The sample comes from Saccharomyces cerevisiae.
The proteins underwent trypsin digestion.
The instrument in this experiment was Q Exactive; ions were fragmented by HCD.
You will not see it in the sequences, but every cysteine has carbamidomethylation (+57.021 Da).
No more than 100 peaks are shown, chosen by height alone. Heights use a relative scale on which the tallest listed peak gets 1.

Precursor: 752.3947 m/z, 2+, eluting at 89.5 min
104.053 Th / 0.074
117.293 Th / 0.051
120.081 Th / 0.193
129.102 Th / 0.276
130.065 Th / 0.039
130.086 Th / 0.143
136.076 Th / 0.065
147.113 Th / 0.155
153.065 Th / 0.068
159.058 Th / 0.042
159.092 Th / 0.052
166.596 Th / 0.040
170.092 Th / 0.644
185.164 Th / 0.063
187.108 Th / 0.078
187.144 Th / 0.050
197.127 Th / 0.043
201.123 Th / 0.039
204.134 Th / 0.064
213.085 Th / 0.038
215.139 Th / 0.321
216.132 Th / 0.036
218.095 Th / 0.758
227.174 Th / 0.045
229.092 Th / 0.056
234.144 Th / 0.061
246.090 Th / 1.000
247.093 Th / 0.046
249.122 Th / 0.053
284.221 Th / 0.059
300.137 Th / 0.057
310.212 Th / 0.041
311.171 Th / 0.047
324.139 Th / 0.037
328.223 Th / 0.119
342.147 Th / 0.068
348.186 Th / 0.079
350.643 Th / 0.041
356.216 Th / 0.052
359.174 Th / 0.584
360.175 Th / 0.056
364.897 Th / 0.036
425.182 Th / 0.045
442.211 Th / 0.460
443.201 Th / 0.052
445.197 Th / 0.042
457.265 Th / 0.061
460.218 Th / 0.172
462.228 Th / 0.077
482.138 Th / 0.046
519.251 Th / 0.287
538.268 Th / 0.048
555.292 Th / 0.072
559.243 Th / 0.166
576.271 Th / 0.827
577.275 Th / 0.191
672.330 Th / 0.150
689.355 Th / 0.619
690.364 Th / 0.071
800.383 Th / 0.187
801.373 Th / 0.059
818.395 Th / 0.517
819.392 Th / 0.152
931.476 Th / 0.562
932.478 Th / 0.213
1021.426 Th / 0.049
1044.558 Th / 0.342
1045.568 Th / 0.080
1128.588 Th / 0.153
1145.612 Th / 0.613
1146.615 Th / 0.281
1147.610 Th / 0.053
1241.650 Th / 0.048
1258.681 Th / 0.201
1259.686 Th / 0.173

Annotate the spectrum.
{"104.053": "immonium M", "129.102": "y1-H2O+", "130.086": "y1-NH3+", "147.113": "y1+", "187.144": "internal IT-CO", "197.127": "internal IT-H2O", "215.139": "internal IT", "216.132": "y2-H2O+", "218.095": "a2+", "227.174": "internal LL", "229.092": "internal NN", "234.144": "y2+", "246.090": "b2+", "247.093": "b2+ isotope", "310.212": "internal ITL-H2O", "328.223": "internal ITL", "342.147": "b3-NH3+", "348.186": "y3+", "356.216": "internal LLE", "359.174": "b3+", "360.175": "b3+ isotope", "442.211": "b4-H2O+", "443.201": "b4-NH3+", "445.197": "y4-NH3+", "457.265": "internal TLLE", "460.218": "b4+", "462.228": "y4+", "519.251": "y5+", "555.292": "b5-H2O+", "559.243": "y6-NH3+", "576.271": "y6+", "577.275": "y6+ isotope", "672.330": "y7-NH3+", "689.355": "y7+", "690.364": "y7+ isotope", "800.383": "y8-H2O+", "801.373": "y8-NH3+", "818.395": "y8+", "819.392": "y8+ isotope", "931.476": "y9+", "932.478": "y9+ isotope", "1044.558": "y10+", "1045.568": "y10+ isotope", "1128.588": "y11-NH3+", "1145.612": "y11+", "1146.615": "y11+ isotope", "1147.610": "y11+ 2nd isotope", "1258.681": "y12+", "1259.686": "y12+ isotope"}

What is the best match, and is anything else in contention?
NMITLLELGGNNSK, 99%